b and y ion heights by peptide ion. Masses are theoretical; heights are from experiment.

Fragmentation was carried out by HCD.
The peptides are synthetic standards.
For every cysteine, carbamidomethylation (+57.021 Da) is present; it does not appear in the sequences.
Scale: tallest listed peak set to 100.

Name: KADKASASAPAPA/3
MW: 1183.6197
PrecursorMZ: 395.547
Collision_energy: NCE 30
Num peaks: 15
187.1077 100 y2
200.1394 1 b2
258.1448 1 y3
315.1663 2 b3
336.6874 1 b7(2+)
380.2034 2 b8(2+)
415.7220 10 b9(2+)
443.2613 1 b4
464.2484 14 b10(2+)
499.7669 6 b11(2+)
514.2984 2 b5
601.3304 1 b6
672.3675 4 b7
759.3995 3 b8
830.4366 23 b9

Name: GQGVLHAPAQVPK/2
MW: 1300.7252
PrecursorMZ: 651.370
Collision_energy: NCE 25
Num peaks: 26
147.1128 2 y1
186.0873 5 b2
243.1088 6 b3
244.1656 100 y2
342.1772 13 b4
343.2340 9 y3
424.2429 10 y8(2+)
455.2613 9 b5
480.2565 5 b10(2+)
480.7849 13 y9(2+)
529.7907 6 b11(2+)
530.3191 5 y10(2+)
542.3297 1 y5
558.8298 20 y11(2+)
578.3171 3 b12(2+)
592.3202 27 b6
622.8591 1 y12(2+)
639.3824 38 y6
663.3573 38 b7
710.4196 32 y7
831.4471 2 b9
847.4785 41 y8
959.5057 15 b10
960.5625 26 y9
1058.5741 83 b11
1116.6523 4 y11

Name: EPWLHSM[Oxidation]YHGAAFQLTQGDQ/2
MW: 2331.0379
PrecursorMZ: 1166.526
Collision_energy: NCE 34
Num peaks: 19
147.0764 100 y1
227.1026 26 b2
262.1034 39 y2
319.1248 35 y3
413.1819 40 b3
447.1834 70 y4
526.2660 38 b4
548.2311 65 y5
661.3151 22 y6
663.3250 41 b5
698.8088 35 b12(2+)
750.3569 15 b6
772.3430 56 b13(2+)
789.3737 17 y7
836.3723 13 b14(2+)
943.4382 13 b16(2+)
1272.5967 29 y12
1396.6102 22 b12
1543.6787 15 b13

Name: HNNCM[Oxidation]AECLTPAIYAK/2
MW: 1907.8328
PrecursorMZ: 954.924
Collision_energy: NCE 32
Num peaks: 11
147.1128 36 y1
218.1499 64 y2
252.1091 49 b2
381.2133 97 y3
517.1678 25 b8(2+)
526.1827 25 b4
662.3872 100 y6
763.4349 38 y7
1146.4125 35 b9
1247.4602 57 b10
1415.5500 32 b12

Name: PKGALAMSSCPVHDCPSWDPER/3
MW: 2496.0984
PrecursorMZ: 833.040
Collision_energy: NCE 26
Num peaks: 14
226.1550 43 b2
401.2143 84 y3
538.3348 26 b6
668.8287 19 b13(2+)
669.3752 22 b7
726.3421 16 b14(2+)
806.3575 23 b15(2+)
886.4053 24 y7
914.8725 40 y15(2+)
980.3928 49 y16(2+)
1015.9113 54 y17(2+)
1048.9530 100 b19(2+)
1072.4534 64 y18(2+)
1136.4827 98 y20(2+)

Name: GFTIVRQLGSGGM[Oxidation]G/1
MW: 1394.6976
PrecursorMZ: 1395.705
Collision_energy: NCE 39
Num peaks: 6
205.0972 18 b2
306.1448 100 b3
419.2289 23 b4
518.2973 12 b5
674.3984 41 b6
802.4570 12 b7

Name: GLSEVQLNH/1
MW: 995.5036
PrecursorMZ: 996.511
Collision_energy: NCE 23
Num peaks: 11
156.0768 11 y1
270.1197 38 y2
383.2037 59 y3
486.2558 23 b5
511.2623 63 y4
610.3307 31 y5
614.3144 37 b6
727.3985 100 b7
739.3734 11 y6
826.4053 30 y7
841.4414 78 b8

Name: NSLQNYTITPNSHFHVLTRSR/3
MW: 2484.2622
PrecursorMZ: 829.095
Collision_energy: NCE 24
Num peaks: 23
175.1190 2 y1
202.0822 21 b2
262.1510 1 y2
315.1663 29 b3
316.6956 1 y5(2+)
366.2298 1 y6(2+)
434.7592 3 y7(2+)
443.2249 10 b4
508.2934 2 y8(2+)
557.2678 7 b5
576.8229 1 y9(2+)
720.3311 10 b6
725.8867 32 y12(2+)
776.4106 49 y13(2+)
821.3788 4 b7
832.9526 36 y14(2+)
883.4764 100 y15(2+)
934.4629 1 b8
965.0081 47 y16(2+)
1022.0296 76 y17(2+)
1035.5105 1 b9
1086.0588 46 y18(2+)
1142.6010 7 y19(2+)

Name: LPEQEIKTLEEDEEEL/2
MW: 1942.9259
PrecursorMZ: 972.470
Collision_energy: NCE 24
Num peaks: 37
132.1019 6 y1
211.1441 7 b2
261.1445 9 y2
340.1867 8 b3
390.1871 7 y3
468.2453 7 b4
519.2297 4 y4
591.3243 1 b10(2+)
597.2878 20 b5
634.2567 4 y5
655.8455 5 b11(2+)
710.3719 22 b6
713.3590 16 b12(2+)
763.2992 6 y6
777.8803 20 b13(2+)
838.4669 10 b7
842.4016 60 b14(2+)
867.4018 1 y14(2+)
892.3418 6 y7
906.9229 100 b15(2+)
915.9282 27 y15(2+)
939.5146 8 b8
1005.4259 3 y8
1052.5986 11 b9
1106.4735 3 y9
1181.6412 14 b10
1234.5685 9 y10
1310.6838 9 b11
1347.6526 5 y11
1425.7108 7 b12
1476.6952 3 y12
1554.7534 9 b13
1604.7538 2 y13
1683.7959 7 b14
1733.7964 3 y14
1812.8385 1 b15
1830.8491 1 y15

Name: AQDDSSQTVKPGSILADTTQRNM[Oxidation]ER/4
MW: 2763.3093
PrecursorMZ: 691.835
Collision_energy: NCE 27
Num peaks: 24
175.1190 1 y1
200.1030 20 b2
315.1299 3 b3
430.1569 1 b4
526.2511 4 y8(2+)
568.9493 3 y15(3+)
583.7646 1 y9(2+)
611.6476 4 y16(3+)
619.2831 2 y10(2+)
675.8251 2 y11(2+)
678.3530 4 y18(3+)
721.0392 2 y19(3+)
750.0499 5 y20(3+)
775.8832 1 y13(2+)
779.0605 10 y21(3+)
804.3939 1 y14(2+)
817.4028 14 y22(3+)
852.9203 18 y15(2+)
855.7452 100 y23(3+)
898.4313 1 y24(3+)
916.9678 5 y16(2+)
932.3956 1 b9
966.5020 1 y17(2+)
1017.0258 1 y18(2+)

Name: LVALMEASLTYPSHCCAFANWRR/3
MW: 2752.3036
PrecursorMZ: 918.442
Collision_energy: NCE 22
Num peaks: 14
175.1190 9 y1
213.1598 23 b2
284.1969 22 b3
397.2809 24 b4
781.3486 55 y12(2+)
862.8802 34 y13(2+)
913.4041 100 y14(2+)
969.9462 40 y15(2+)
1013.4622 77 y16(2+)
1048.9807 77 y17(2+)
1113.5021 58 y18(2+)
1179.0222 100 y19(2+)
1235.5643 30 y20(2+)
1271.0829 55 y21(2+)